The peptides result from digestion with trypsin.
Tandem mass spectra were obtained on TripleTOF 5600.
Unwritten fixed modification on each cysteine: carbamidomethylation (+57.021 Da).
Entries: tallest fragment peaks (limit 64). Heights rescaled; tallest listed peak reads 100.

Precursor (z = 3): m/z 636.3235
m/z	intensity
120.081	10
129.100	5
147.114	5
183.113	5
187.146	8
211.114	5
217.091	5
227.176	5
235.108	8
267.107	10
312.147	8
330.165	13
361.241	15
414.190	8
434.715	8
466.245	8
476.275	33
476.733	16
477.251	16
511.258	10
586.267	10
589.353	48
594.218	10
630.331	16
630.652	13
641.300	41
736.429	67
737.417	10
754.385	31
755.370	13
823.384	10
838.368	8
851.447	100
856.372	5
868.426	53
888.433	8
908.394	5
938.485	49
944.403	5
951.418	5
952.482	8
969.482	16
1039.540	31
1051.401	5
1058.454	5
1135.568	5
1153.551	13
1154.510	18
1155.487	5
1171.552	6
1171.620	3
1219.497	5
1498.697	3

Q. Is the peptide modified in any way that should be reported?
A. No, none to report.

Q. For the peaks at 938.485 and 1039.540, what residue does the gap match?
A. For a gap of 101.055, the match is threonine (T), with residue mass 101.048.

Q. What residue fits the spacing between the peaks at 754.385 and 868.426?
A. Difference 114.041, in line with asparagine (N) (residue mass 114.043).

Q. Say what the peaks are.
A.
147.114,y1
361.241,y3
476.275,y4
589.353,y5
736.429,y6
851.447,y7
938.485,y8
1039.540,y9
1153.551,y10
641.300,b5
754.385,b6
868.426,b7
434.715,b7²⁺
969.482,b8
1171.552,b10
586.267,b10²⁺
129.100,y1-H2O
511.258,y9-H2O²⁺
1135.568,y10-H2O
888.433,y15-H2O²⁺
312.147,b5-H2O²⁺
476.733,b8-NH3²⁺
1154.510,b10-NH3
630.331,p-H2O³⁺
630.652,p-NH3³⁺
267.107,EH internal
330.165,LDT internal
120.081,immonium F

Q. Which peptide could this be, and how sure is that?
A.
- LNEHFLNTSDFLDTIK: 0.99

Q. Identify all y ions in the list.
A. y1, y3, y4, y5, y6, y7, y8, y9 and y10.

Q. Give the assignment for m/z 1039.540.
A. The ion at m/z 1039.540 is y9, corresponding to the last 9 residues (TSDFLDTIK), charge 1+.

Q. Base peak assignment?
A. The ion y7 gives the peak at m/z 851.447; it corresponds to the last 7 residues (DFLDTIK), charge 1+.